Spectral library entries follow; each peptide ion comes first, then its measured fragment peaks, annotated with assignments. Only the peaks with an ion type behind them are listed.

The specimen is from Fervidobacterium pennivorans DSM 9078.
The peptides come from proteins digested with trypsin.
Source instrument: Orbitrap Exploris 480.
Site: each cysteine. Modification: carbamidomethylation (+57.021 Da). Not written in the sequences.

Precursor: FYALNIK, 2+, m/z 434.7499
```
120.081	100 "imm F"
129.102	16 "y1-H2O"
130.086	5 "y1-NH3"
136.076	51 "imm Y"
147.113	10 "y1"
157.133	3 "AL-CO internal"
185.128	6 "AL internal"
200.140	6 "LN-CO internal"
228.134	6 "LN internal"
244.165	3 "y4(2+)"
260.198	6 "y2"
283.144	26 "a2"
299.171	18 "ALN internal"
311.138	3 "b2"
357.213	4 "y3-NH3"
374.241	9 "y3"
462.236	3 "YALN internal"
487.325	6 "y4"
558.361	29 "y5"
721.424	12 "y6"
```
Probability: 0.99

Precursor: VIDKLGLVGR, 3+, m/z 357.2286
```
175.118	30 "y1"
185.165	47 "a2"
232.141	21 "y2"
331.208	23 "y3"
371.750	17 "y7(2+)"
429.265	16 "y8(2+)"
501.314	100 "y5"
614.398	88 "y6"
```
Probability: 0.99

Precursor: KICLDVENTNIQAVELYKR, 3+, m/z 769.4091
```
136.076	16 "imm Y"
175.119	46 "y1"
216.098	17 "NT internal"
537.269	18 "b9(2+)"
579.363	22 "y4"
630.328	19 "b5"
708.402	42 "y5"
729.395	24 "b6"
807.466	58 "y6"
858.441	29 "b7"
878.509	93 "y7"
972.485	25 "b8"
989.540	22 "y8-NH3"
1006.567	100 "y8"
1119.651	25 "y9"
1187.573	39 "b10"
```
Probability: 0.99

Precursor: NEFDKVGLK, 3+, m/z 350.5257
```
120.081	79 "imm F"
129.102	91 "y1-H2O"
130.086	47 "y1-NH3"
147.113	100 "y1"
317.218	30 "y3"
330.208	20 "y6(2+)"
403.741	10 "y7(2+)"
416.285	15 "y4"
659.407	10 "y6"
```
Probability: 0.99

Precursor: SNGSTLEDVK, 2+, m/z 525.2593
```
129.102	100 "y1-H2O"
130.086	9 "y1-NH3"
147.113	24 "y1"
174.089	7 "a2"
185.056	12 "b2-NH3"
202.083	23 "b2"
246.181	28 "y2"
361.209	10 "y3"
490.250	14 "y4"
603.333	14 "y5"
704.378	23 "y6"
791.411	8 "y7"
848.433	26 "y8"
```
Probability: 0.99

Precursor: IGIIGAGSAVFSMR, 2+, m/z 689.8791
```
120.081	20 "imm F"
171.113	16 "b2"
175.120	21 "y1"
284.197	29 "b3"
710.364	8 "y6"
797.396	9 "y7"
854.417	35 "y8"
925.447	18 "y9"
982.476	100 "y10"
1095.560	32 "y11"
```
Probability: 0.99